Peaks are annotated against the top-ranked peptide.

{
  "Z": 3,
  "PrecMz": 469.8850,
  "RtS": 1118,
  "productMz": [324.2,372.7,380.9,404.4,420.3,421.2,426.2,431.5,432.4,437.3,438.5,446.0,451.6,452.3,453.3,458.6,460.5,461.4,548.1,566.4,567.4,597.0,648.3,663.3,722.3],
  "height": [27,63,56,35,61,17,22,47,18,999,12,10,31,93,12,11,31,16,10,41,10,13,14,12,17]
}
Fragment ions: {"b6-H3PO4++": 324.2, "b7-H3PO4++": 372.7, "y7++": 380.9, "precursor-H3PO4+++": 437.3, "y4-NH3": 452.3, "y4-NH3 isotope": 453.3, "y5": 566.4, "y5 isotope": 567.4}
ID: SQHQS[+79.9663]PPPPQPK (0.80) or S[+79.9663]QHQSPPPPQPK (0.10)
Positional isomers that this scan does not fully resolve.
From protein: Polyadenylate-binding protein-interacting protein 1 (Paip1, F6Y616); Organism: Mus musculus

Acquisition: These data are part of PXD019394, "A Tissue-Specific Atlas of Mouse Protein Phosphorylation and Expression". The sample under study is from Mus musculus. Recorded for this sample: run type: fraction series; material: testis; extract: phosphopeptides, SCX-IMAC enrichment; fraction: 10. Proteolysis was carried out with trypsin. Recorded with CID fragmentation (instrument: LTQ Orbitrap). MS2 resolution: low (0.5 m/z tolerance).